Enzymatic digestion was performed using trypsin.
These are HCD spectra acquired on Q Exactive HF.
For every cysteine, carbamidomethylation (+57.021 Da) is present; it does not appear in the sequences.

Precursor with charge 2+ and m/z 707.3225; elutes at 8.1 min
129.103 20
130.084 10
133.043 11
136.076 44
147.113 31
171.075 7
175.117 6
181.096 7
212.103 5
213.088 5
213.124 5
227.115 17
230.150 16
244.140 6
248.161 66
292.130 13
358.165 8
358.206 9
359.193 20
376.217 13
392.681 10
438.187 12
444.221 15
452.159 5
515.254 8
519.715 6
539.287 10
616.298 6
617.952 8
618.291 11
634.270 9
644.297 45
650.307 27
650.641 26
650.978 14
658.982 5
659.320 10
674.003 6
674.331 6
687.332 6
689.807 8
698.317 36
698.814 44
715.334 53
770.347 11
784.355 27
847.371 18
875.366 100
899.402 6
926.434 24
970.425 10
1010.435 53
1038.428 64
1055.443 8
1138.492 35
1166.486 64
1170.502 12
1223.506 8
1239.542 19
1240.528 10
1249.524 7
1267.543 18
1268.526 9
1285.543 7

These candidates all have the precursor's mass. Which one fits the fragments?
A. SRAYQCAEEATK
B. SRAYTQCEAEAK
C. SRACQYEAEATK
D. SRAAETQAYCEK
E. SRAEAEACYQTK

The answer is E. Matched b and y ions by option: 7 for A, 5 for B, 7 for C, 9 for D and 21 for E.

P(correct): 99%
Peak annotations: 129.103 (y1-H2O), 130.084 (y1-NH3), 133.043 (imm. C(cam)), 136.076 (imm. Y), 147.113 (y1), 227.115 (b2-NH3), 230.150 (y2-H2O), 244.140 (b2), 248.161 (y2), 292.130 (internal-YQ), 358.165 (b7 2+), 358.206 (y3-H2O), 359.193 (y3-NH3), 376.217 (y3), 438.187 (b8 2+), 444.221 (b4), 452.159 (internal-CYQ), 515.254 (b5), 519.715 (b9 2+), 539.287 (y4), 616.298 (a6), 634.270 (b11 2+), 644.297 (b6), 698.317 (parent-H2O 2+), 698.814 (parent-NH3 2+), 715.334 (b7), 770.347 (y6), 847.371 (a8), 875.366 (b8), 899.402 (y7), 970.425 (y8), 1010.435 (a9), 1038.428 (b9), 1138.492 (a10), 1166.486 (b10), 1170.502 (y10), 1239.542 (a11), 1249.524 (b11-H2O), 1267.543 (b11)